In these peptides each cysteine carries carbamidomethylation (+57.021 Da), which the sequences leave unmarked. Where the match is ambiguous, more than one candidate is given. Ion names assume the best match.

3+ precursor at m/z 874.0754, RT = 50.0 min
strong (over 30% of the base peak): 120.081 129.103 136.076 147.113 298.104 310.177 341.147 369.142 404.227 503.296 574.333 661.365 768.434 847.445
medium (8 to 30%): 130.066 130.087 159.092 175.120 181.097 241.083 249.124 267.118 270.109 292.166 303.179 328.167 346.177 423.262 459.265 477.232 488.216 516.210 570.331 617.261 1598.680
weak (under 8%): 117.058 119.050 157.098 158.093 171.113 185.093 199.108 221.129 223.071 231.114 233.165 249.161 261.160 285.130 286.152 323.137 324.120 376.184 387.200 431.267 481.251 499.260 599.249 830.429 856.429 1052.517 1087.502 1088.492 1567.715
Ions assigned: [(175.120, "y1"), (303.179, "y3"), (404.227, "y4"), (503.296, "y5"), (574.333, "y6"), (661.365, "y7"), (847.445, "y8"), (158.093, "y1-NH3"), (286.152, "y3-NH3"), (387.200, "y4-NH3"), (120.081, "Imm-F"), (136.076, "Imm-Y"), (159.092, "Imm-W")]
Candidates: {"YRCFQPKQEGAFTCWSAVTGAR": 0.90}
PTMs: only the fixed ones
Calculated mass: 2619.2111 Da
Mass error: -2.6 ppm
Intensity explained: 40%
Bonds covered: 7 of 21
Protein: DNA-(apurinic or apyrimidinic site) endonuclease 2 (APEX2, Q9UBZ4)
Position in protein: 247-268
Organism: Homo sapiens
Observed mass: 2619.204 Da
Residues whose order the peaks leave open: Y1-C14, G20-A21

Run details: The biological material was derived from Homo sapiens. How were the ions fragmented? By HCD.